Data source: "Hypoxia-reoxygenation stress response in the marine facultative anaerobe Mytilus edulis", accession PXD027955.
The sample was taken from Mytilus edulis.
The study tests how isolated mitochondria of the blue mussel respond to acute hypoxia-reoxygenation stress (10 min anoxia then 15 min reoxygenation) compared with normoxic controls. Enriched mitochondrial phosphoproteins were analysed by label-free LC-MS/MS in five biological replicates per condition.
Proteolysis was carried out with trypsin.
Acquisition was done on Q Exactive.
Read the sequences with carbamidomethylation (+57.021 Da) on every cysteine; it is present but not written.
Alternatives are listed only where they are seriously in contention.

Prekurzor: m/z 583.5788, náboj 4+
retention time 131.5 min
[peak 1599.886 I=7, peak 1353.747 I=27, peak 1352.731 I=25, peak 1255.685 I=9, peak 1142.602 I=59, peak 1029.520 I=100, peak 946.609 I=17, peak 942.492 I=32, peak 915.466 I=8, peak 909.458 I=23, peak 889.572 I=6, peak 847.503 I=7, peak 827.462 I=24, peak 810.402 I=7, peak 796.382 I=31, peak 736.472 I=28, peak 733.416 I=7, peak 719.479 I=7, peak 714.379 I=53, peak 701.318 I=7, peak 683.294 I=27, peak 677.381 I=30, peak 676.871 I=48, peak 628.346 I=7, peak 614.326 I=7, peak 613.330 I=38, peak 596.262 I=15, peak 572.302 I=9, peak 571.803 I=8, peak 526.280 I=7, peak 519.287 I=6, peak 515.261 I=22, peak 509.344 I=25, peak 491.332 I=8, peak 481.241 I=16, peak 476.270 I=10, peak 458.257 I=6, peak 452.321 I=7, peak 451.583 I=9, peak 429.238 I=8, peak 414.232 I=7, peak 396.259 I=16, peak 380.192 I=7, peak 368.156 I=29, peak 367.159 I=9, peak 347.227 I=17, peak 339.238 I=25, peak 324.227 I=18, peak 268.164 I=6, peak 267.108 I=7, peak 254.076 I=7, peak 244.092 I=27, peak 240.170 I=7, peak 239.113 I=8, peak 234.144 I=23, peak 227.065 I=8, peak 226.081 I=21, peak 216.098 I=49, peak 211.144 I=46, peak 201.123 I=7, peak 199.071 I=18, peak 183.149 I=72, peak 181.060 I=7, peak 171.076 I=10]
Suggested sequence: NEGGLGPIKIPLLSDITHEISK (99%)
Modified residues: none | Chemical formula: C104H175N27O33 | Monoisotopic mass: 2330.2846 Da | Precursor mass error: +0.7 ppm | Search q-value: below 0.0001 | Measured neutral mass: 2330.286 Da | Residues whose order the peaks leave open: N1-E2, G3-K9, S21-K22
Ion assignments: 183.15 (internal PI-CO); 201.12 (internal LS); 211.14 (internal PI); 216.10 (a2); 226.08 (b2-H2O); 227.07 (b2-NH3); 234.14 (y2); 239.11 (internal TH); 244.09 (b2); 267.11 (internal HE); 268.16 (internal LGP); 324.23 (internal IPL); 339.24 (internal PIK); 347.23 (y3); 368.16 (internal THE); 380.19 (internal HEI); 396.26 (internal GPIK); 414.23 (y7²⁺); 451.58 (y12³⁺); 452.32 (internal PIKI); 458.26 (y4-H2O); 476.27 (y4); 481.24 (internal ITHE); 515.26 (y9²⁺); 571.80 (y10²⁺); 572.30 (y10²⁺ M+1); 613.33 (y5); 628.35 (y11²⁺); 676.87 (y12²⁺); 714.38 (y6); 733.42 (y13²⁺); 827.46 (y7); 942.49 (y8); 1029.52 (y9); 1142.60 (y10); 1255.69 (y11); 1352.73 (y12); 1599.89 (b16-H2O)